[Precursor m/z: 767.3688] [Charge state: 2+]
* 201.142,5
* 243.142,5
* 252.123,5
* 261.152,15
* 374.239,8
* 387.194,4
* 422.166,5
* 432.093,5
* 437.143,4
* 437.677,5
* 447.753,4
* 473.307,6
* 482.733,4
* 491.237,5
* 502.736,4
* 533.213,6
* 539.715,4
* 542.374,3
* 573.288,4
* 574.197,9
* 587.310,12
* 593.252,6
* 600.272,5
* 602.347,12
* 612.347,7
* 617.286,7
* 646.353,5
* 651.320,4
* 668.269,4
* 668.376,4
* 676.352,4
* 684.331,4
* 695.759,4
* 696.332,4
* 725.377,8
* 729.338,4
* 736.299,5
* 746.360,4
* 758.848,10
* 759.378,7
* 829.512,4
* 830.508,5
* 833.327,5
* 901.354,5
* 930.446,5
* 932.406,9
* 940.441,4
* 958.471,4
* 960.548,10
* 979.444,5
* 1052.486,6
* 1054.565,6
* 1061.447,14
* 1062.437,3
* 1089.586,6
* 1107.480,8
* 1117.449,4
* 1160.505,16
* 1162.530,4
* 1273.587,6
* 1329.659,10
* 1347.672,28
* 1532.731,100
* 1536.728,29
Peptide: ADEEEMKVEVINK
P(correct): 0.90
Calculated mass: 1532.7392 Da | Matched intensity: 33% | Cleavages seen: 9 of 12 | Protein match: Dynein axonemal heavy chain 17 (Dnah17, Q69Z23) | Location: 3085-3097 | Species: Mus musculus | Precursor neutral mass: 1532.723 Da | Order taken from the database: A1-D2, N12-K13
Peak labels: {"y2-18": 243.142, "y2": 261.152, "y3": 374.239, "y4": 473.307, "b5": 574.197, "y5": 602.347, "prec-17^2": 758.848, "y7": 829.512, "b7": 833.327, "b8": 932.406, "y8": 960.548, "b9": 1061.447, "y9": 1089.586, "b10": 1160.505, "b11": 1273.587, "y11-18": 1329.659, "y11": 1347.672}

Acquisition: organism=Mus musculus. Recorded for this sample: material: sperm from caudal epididymis; time: 8 weeks old; multiplexed genotypes: Tmem232 knockout and wild type. Proteolysis: trypsin. Note that the instrument was timsTOF Pro. These are deconvoluted peaks, so an ion of higher charge, the precursor included, can appear at its 1+ m/z.